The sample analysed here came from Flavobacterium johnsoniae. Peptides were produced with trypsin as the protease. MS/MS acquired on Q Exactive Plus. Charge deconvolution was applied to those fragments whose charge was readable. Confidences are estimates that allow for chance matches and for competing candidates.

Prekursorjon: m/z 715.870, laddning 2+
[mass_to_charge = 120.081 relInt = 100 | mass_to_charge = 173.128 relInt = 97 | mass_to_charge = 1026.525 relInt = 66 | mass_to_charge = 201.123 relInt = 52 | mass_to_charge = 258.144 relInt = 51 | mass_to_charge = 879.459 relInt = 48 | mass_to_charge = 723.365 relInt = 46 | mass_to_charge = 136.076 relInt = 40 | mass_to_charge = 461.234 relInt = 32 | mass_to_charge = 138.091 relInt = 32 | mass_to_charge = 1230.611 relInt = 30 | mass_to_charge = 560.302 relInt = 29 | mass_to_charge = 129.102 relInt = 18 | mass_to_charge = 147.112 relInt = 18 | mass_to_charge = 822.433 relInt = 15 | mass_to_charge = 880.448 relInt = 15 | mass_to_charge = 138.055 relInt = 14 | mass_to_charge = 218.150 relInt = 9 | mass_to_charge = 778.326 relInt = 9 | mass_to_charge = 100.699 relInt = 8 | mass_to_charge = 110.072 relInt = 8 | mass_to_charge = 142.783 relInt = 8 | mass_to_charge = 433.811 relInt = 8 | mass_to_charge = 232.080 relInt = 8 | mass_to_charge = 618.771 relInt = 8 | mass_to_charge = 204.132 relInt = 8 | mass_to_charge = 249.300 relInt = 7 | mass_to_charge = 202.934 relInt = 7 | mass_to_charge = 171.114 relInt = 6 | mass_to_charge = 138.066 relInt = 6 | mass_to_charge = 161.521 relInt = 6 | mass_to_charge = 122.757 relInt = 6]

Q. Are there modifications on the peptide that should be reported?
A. No modification to report.

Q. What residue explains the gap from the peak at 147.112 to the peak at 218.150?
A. Observed 71.038, residue mass 71.037, matched to alanine (A).

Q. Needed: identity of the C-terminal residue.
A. Lysine, K.

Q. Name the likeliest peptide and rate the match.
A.
* SLGFFGVYVGADAK - 0.99

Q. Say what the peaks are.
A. immonium F 120.081; y(1)-H2O 129.102; immonium Y 136.076; y(1) 147.112; internal LG 171.114; a(2) 173.128; b(2) 201.123; y(2) 218.150; b(3) 258.144; y(5) 461.234; y(6) 560.302; y(7) 723.365; y(8) 822.433; y(9) 879.459; y(10) 1026.525; y(12) 1230.611

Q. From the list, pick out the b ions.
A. b2 and b3.

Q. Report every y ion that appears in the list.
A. y1, y2, y5, y6, y7, y8, y9, y10 and y12.

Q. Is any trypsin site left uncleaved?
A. Missed cleavages: none.